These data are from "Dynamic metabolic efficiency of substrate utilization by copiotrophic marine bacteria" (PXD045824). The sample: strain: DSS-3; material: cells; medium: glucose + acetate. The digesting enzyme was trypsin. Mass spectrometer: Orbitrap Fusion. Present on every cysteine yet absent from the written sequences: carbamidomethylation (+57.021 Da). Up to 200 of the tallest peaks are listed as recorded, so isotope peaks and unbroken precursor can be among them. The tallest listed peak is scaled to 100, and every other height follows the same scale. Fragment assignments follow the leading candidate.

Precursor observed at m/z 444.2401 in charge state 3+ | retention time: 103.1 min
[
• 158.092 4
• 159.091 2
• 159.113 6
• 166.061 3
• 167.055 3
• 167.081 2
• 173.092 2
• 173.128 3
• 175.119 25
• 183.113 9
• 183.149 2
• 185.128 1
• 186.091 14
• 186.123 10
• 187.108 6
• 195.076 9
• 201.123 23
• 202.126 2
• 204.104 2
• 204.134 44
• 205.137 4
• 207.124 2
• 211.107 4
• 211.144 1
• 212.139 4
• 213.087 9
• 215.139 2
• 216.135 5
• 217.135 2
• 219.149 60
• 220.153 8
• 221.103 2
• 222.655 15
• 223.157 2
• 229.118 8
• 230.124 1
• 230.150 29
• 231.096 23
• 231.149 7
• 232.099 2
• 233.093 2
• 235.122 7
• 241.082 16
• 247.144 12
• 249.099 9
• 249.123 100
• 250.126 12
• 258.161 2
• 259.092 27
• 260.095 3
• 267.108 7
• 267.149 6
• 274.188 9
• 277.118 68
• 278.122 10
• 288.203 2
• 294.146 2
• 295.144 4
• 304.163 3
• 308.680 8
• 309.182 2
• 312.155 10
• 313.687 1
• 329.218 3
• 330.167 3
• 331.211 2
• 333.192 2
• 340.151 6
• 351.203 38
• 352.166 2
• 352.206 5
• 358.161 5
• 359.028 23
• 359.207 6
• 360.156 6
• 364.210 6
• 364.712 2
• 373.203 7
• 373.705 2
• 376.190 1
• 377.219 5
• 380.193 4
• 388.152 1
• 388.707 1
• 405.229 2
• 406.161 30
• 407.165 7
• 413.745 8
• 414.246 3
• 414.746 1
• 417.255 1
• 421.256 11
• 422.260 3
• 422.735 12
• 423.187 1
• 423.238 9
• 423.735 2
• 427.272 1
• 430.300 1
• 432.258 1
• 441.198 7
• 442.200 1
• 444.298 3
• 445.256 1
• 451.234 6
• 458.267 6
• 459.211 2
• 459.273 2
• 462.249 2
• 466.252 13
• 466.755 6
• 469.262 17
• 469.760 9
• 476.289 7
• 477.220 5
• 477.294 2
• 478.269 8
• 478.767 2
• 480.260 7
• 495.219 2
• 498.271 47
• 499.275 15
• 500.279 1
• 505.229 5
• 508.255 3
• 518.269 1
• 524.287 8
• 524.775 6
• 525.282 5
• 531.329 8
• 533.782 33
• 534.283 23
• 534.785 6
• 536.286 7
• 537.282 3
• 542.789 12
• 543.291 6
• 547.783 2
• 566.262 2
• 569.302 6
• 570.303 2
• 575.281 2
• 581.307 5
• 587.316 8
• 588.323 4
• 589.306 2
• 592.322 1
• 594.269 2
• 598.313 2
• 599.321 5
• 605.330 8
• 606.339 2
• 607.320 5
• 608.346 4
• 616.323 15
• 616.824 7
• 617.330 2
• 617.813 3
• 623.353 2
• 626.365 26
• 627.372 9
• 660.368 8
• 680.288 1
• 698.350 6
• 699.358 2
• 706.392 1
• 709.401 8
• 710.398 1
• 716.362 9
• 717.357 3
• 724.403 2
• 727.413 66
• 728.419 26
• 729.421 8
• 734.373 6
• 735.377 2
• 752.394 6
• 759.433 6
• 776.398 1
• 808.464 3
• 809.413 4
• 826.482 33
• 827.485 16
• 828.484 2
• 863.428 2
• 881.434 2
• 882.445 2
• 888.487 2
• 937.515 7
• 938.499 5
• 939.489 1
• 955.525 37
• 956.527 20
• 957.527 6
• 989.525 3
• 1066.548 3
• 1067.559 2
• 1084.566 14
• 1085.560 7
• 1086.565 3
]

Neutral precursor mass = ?
1329.698 Da = 3 × (m/z − 1.00728).

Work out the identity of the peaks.
204.13 is y2 +GK, 351.20 is y3 +F, 498.27 is y4 +F, 626.37 is y5 +K, 313.69 is y5^2, 727.41 is y6 +T, 364.21 is y6^2, 826.48 is y7 +V, 413.75 is y7^2, 955.53 is y8 +E, 478.27 is y8^2, 1084.57 is y9 +E, 542.79 is y9^2, 616.32 is y10^2 +F, 247.14 is b2 +VF, 376.19 is b3 +E, 505.23 is b4 +E, 186.12 is y2-H2O, 187.11 is y2-NH3, 333.19 is y3-H2O, 480.26 is y4-H2O, 709.40 is y6-H2O, 405.23 is y7-NH3^2, 937.52 is y8-H2O, 938.50 is y8-NH3, 469.26 is y8-H2O^2, 1066.55 is y9-H2O, 533.78 is y9-H2O^2, 607.32 is y10-H2O^2, 219.15 is a2, 312.16 is internal-EVT-H2O, 329.22 is internal-VTK, 330.17 is internal-EVT, 340.15 is internal-EEV-H2O, 352.17 is internal-FFG, 358.16 is internal-EEV, 359.21 is internal-TKF-H2O, 377.22 is internal-TKF, 388.15 is internal-FEE-H2O, 406.16 is internal-FEE, 423.24 is internal-KFF, 459.21 is internal-EEVT, 476.29 is internal-VTKF, 524.29 is internal-TKFF, 205.14 is y2 isotope, 220.15 is a2 isotope, 352.21 is y3 isotope, 364.71 is y6^2 isotope, 407.17 is internal-FEE isotope, 414.25 is y7^2 isotope, 414.75 is y7^2 2nd isotope, 469.76 is y8-H2O^2 isotope, 477.29 is internal-VTKF isotope, 478.77 is y8^2 isotope, 499.28 is y4 isotope, 500.28 is y4 2nd isotope, 534.28 is y9-H2O^2 isotope, 534.79 is y9-H2O^2 2nd isotope, 543.29 is y9^2 isotope, 616.82 is y10^2 isotope, 617.33 is y10^2 2nd isotope, 627.37 is y5 isotope, 710.40 is y6-H2O isotope, 728.42 is y6 isotope, 729.42 is y6 2nd isotope, 827.49 is y7 isotope, 828.48 is y7 2nd isotope, 956.53 is y8 isotope, 957.53 is y8 2nd isotope, 1067.56 is y9-H2O isotope, 1085.56 is y9 isotope, 1086.57 is y9 2nd isotope

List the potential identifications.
{"VFEEVTKFFGK": "99%"}